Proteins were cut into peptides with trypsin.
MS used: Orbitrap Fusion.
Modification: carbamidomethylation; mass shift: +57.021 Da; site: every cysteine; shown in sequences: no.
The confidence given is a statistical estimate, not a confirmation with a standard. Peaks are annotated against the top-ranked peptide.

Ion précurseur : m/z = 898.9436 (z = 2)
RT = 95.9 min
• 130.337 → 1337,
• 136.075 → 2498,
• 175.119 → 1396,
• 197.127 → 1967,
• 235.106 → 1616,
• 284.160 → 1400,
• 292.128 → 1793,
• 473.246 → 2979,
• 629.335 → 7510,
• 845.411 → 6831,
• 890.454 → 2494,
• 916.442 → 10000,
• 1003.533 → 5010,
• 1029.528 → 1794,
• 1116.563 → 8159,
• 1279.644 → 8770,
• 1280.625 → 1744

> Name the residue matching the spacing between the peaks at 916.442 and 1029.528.
Between the peaks lies a gap of 113.086, matching leucine or isoleucine (L/I), for which the residue mass is 113.084.

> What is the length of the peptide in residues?
18 residues.

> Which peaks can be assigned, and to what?
y10 at 916.442; y12 at 1116.563; y7 at 629.335; y9 at 845.411; y5 at 473.246; imm. Y at 136.075; int. PV at 197.127; y11 at 1029.528; b2 at 235.106; int. SPV at 284.160; y1 at 175.119

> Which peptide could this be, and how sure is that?
- FSSPVYSLATDGVGPSGR	99%

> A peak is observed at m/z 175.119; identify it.
m/z 175.119 is assigned as y1, that is, the last residue (R), charge 1+.